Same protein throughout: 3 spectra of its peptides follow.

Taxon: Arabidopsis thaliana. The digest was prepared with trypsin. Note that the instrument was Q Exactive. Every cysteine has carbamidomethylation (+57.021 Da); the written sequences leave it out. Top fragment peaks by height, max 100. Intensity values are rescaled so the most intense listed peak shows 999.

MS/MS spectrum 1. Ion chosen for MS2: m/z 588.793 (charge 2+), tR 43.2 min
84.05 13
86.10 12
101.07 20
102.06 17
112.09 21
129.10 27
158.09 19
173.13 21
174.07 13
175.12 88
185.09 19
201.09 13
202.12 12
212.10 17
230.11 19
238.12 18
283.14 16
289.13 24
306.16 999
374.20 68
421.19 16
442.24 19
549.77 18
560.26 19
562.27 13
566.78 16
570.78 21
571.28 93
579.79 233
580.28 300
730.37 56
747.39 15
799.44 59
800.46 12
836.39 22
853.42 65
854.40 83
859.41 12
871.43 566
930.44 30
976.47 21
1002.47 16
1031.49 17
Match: QTAEGLRDMR - secure, 99%
Peak annotations: 175.12 is y1, 306.16 is y2, 421.19 is y3, 747.39 is y6, 374.20 is y6 2+, 230.11 is b2, 871.43 is b8, 1002.47 is b9, 158.09 is y1-NH3, 289.13 is y2-NH3, 560.26 is y4-NH3, 730.37 is y6-NH3, 859.41 is y7-NH3, 930.44 is y8-NH3, 1031.49 is y9-NH3, 212.10 is b2-H2O, 283.14 is b3-H2O, 853.42 is b8-H2O, 854.40 is b8-NH3, 101.07 is a1, 202.12 is a2, 579.79 is precursor-H2O 2+, 580.28 is precursor-NH3 2+, 201.09 is int AE, 442.24 is int GLRD, 84.05 is imm E-H2O, 86.10 is imm L/I, 102.06 is imm E, 112.09 is imm R-NH3

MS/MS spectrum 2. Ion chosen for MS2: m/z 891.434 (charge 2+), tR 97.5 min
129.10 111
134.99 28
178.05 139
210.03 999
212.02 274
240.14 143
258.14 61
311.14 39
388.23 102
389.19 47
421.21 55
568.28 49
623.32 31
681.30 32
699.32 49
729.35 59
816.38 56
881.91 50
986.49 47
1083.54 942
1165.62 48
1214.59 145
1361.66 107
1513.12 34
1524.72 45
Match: EKYFMPGLSPEDAAAR - secure, 99%
Peak annotations: 388.23 is y4, 729.35 is y7, 816.38 is y8, 986.49 is y10, 1083.54 is y11, 1214.59 is y12, 1361.66 is y13, 1524.72 is y14, 258.14 is b2, 421.21 is b3, 568.28 is b4, 699.32 is b5, 240.14 is b2-H2O, 681.30 is b5-H2O, 311.14 is int YF

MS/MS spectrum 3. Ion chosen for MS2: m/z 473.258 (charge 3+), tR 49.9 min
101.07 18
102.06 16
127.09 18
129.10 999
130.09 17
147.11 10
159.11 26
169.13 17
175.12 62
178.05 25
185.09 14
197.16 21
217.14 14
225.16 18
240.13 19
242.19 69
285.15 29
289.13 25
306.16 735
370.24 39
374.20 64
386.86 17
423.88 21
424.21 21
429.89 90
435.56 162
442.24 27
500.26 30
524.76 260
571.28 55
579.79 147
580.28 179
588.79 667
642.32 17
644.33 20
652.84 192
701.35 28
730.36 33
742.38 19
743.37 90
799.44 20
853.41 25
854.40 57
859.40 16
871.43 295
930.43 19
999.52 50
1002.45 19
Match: IKQTAEGLRDMR - secure, 99%
Peak annotations: 175.12 is y1, 306.16 is y2, 374.20 is y6 2+, 524.76 is y9 2+, 588.79 is y10 2+, 652.84 is y11 2+, 435.56 is y11 3+, 242.19 is b2, 370.24 is b3, 289.13 is y2-NH3, 730.36 is y6-NH3, 859.40 is y7-NH3, 579.79 is y10-H2O 2+, 580.28 is y10-NH3 2+, 644.33 is y11-NH3 2+, 225.16 is b2-NH3, 442.24 is int GLRD, 101.07 is imm Q, 102.06 is imm E

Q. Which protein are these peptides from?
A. Photosynthetic NDH subunit of lumenal location 2, chloroplastic (PNSL2, Q9XI73).

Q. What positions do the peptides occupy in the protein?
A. EKYFMPGLSPEDAAAR (77-92), IKQTAEGLRDMR (93-104), QTAEGLRDMR (95-104).

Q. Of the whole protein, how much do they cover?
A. 15% coverage, from 28 of 190 residues.